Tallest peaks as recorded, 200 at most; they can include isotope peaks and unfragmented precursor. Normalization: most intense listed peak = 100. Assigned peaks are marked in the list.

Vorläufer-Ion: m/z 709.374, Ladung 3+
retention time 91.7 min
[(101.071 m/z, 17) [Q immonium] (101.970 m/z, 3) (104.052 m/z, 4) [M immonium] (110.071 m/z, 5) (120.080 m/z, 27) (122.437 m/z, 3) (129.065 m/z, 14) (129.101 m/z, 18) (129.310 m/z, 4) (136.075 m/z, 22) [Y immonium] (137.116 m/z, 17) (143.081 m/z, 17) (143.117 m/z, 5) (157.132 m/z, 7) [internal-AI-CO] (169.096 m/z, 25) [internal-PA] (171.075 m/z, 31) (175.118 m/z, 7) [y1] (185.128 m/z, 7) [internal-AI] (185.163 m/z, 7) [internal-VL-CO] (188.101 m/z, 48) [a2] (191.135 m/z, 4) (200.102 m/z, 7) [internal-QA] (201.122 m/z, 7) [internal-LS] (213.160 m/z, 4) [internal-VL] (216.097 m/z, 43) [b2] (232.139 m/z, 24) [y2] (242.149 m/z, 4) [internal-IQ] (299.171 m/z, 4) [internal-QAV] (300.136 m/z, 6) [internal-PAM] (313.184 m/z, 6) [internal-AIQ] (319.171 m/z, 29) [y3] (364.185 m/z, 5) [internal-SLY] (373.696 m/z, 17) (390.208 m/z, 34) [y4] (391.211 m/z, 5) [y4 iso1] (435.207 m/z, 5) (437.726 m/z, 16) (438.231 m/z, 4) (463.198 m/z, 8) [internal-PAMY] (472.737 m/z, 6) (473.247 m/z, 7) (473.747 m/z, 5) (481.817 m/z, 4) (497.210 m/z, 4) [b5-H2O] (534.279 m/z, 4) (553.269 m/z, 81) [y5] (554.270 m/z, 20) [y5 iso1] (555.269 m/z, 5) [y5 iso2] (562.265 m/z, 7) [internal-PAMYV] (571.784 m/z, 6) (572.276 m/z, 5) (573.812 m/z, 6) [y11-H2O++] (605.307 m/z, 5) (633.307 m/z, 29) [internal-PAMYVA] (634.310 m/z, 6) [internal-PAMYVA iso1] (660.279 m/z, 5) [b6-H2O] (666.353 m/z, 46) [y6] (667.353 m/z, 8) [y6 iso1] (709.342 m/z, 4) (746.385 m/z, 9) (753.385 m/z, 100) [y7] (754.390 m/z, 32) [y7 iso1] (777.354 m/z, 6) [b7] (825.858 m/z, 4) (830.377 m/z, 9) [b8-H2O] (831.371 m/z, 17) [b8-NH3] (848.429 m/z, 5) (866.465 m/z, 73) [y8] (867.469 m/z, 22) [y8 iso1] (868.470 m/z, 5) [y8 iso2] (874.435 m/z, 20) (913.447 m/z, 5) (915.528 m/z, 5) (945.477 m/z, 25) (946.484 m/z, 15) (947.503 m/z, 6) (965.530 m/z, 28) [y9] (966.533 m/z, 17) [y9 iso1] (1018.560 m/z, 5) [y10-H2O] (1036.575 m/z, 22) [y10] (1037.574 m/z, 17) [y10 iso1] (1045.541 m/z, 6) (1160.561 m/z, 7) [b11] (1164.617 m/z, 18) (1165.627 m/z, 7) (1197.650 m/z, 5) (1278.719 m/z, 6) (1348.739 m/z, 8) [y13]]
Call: NTPAMYVAIQAVLSLYASGR picked at isotope +1
Est. probability: 0.90
Other contenders: none
Chemical formula: C95H153N25O28S
Calculated monoisotopic mass: 2124.1038 Da
Share of listed intensity explained: 71%
Neutral mass: 2125.100 Da (M+1 peak)
Order taken from the database: N1-T2, P3-V7, A8-Q10

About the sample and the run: Biological source: Homo sapiens. The sample: material: cell lysate; method: SILAC, Q Exactive; silac pair: MCF-10A vs MCF-7. The technique used to fragment the peptides was HCD.